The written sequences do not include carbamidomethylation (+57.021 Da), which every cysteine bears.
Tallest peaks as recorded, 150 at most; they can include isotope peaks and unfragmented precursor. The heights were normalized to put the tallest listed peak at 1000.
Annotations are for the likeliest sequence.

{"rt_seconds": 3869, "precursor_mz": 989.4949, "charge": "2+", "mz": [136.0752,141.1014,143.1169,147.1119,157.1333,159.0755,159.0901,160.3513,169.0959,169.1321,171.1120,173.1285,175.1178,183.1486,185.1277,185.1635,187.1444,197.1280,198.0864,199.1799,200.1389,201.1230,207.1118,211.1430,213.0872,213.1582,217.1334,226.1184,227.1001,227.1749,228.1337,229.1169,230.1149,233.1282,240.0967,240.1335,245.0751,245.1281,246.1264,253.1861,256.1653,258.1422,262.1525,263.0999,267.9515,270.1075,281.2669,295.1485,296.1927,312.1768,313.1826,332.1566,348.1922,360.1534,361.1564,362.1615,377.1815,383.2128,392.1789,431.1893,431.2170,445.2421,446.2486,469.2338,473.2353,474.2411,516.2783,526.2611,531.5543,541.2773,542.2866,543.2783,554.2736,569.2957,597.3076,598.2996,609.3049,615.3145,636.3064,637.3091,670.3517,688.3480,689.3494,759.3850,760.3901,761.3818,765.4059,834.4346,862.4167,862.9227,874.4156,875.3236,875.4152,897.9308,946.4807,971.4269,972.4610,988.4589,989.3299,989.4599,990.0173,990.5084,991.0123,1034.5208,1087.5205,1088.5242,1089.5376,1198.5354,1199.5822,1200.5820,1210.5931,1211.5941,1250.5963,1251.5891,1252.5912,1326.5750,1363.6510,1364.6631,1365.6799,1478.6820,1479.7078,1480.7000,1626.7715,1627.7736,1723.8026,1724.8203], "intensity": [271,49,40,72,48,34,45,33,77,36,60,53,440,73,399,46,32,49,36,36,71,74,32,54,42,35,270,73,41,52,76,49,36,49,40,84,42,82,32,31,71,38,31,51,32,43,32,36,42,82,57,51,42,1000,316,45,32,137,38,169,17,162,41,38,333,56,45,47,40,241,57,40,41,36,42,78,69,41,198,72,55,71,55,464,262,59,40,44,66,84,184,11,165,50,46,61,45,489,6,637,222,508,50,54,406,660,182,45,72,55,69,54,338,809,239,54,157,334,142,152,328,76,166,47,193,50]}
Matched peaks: y1 175.1178, y2 312.1768, y3 383.2128, y5 541.2773, y6 688.3480, y7 759.3850, y8 874.4156, y10 1087.5205, y11 1250.5963, y12 1363.6510, y13 1478.6820, b2 185.1277, b3 256.1653, b6 615.3145, y2-NH3 295.1485, y6-H2O 670.3517, y9-NH3 971.4269, b6-H2O 597.3076, a2 157.1333, int AAP 240.1335, int PFD 360.1534, int YVN 377.1815, int DLY 392.1789, int APFD 431.1893, int PFDL 473.2353, imm. Y 136.0752, int PFD isotope 361.1564, int PFD 2nd isotope 362.1615, int PFDL isotope 474.2411, y6 isotope 689.3494, y7 isotope 760.3901, y8 isotope 875.4152
Possible identities:
  LAAPFDLYVNDAFGTAHR (very strong)
Mods: none; Theoretical neutral mass: 1976.9745 Da; Bonds covered: 13 of 17; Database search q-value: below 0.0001; Measured neutral mass: 1976.975 Da

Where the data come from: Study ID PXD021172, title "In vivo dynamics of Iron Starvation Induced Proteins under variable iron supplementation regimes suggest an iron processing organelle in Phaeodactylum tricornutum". The analysed material came from Phaeodactylum tricornutum. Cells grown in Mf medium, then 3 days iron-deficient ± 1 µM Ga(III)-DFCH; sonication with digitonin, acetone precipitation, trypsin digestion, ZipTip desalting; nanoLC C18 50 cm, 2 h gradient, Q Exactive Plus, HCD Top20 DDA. Conditions of this sample: material: cells. The protease used was trypsin. Which instrument? Q Exactive Plus.